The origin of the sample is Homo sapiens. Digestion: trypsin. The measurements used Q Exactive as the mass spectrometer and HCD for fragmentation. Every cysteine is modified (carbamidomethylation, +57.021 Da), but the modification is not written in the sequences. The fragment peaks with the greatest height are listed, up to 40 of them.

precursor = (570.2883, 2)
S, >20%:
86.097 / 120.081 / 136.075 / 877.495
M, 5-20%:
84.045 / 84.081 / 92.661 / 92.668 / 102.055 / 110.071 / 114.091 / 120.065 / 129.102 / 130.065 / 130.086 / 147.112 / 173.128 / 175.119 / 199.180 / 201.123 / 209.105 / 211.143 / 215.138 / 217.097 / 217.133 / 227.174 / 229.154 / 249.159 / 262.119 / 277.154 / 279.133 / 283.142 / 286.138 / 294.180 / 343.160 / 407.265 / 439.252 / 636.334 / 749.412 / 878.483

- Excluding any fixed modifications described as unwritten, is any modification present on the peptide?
  No, none to report.

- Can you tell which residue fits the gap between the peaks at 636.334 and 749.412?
  The gap amounts to 113.078; the matching residue is leucine or isoleucine (L/I) at residue mass 113.084.

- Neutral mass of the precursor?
  It comes to 1138.562 Da, via (m/z − 1.00728) × 2.

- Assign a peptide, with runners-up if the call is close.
  FNELNDLFK, near certain, 99%

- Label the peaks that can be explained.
  84.045 is immonium E-H2O | 84.081 is immonium K-NH3 | 86.097 is immonium L/I | 102.055 is immonium E | 120.081 is immonium F | 129.102 is y1-H2O | 130.086 is y1-NH3 | 147.112 is y1 | 262.119 is b2 | 277.154 is y2-NH3 | 294.180 is y2 | 343.160 is internal LND | 407.265 is y3 | 636.334 is y5 | 749.412 is y6

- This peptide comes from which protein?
  Plastin-2 (LCP1, P13796), residues 31 to 39.

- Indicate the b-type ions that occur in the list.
  b2.